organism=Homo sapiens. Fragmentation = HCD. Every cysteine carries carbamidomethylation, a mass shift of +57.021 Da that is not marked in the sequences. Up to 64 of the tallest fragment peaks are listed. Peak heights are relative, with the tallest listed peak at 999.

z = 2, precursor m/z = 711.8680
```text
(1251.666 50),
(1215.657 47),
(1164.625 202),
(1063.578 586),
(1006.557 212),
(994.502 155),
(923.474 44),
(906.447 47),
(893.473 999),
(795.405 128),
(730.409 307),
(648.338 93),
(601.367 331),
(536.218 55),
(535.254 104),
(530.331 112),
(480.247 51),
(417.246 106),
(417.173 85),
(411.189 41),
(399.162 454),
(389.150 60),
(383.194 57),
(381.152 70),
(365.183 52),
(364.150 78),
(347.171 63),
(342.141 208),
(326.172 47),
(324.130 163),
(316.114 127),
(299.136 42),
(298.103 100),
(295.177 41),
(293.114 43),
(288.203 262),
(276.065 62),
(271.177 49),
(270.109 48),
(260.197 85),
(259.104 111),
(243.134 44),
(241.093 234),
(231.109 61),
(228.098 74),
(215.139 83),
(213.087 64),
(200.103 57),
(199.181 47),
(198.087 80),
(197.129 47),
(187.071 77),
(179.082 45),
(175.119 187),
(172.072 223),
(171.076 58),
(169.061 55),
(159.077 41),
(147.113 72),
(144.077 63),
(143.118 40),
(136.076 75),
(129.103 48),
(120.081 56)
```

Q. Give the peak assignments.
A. y1 at 175.119 | y2 at 288.203 | y3 at 417.246 | y4 at 530.331 | y5 at 601.367 | y6 at 730.409 | y7 at 893.473 | y8 at 1006.557 | y9 at 1063.578 | y10 at 1164.625 | y11 at 1251.666 | b2 at 172.072 | b3 at 259.104 | b5 at 417.173 | y2-NH3 at 271.177 | b3-H2O at 241.093 | b4-H2O at 342.141 | b5-H2O at 399.162 | a2 at 144.077 | a3 at 231.109 | internal AS at 159.077 | internal LE-CO at 215.139 | internal LE at 243.134 | internal YE at 293.114 | internal YEA at 364.150 | Y immonium at 136.076

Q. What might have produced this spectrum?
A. (carb)-GASTGIYEALELR (secure, 99%)

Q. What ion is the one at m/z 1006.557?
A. Ion y8 is the peak at m/z 1006.557: the last 8 residues (IYEALELR), charge 1+.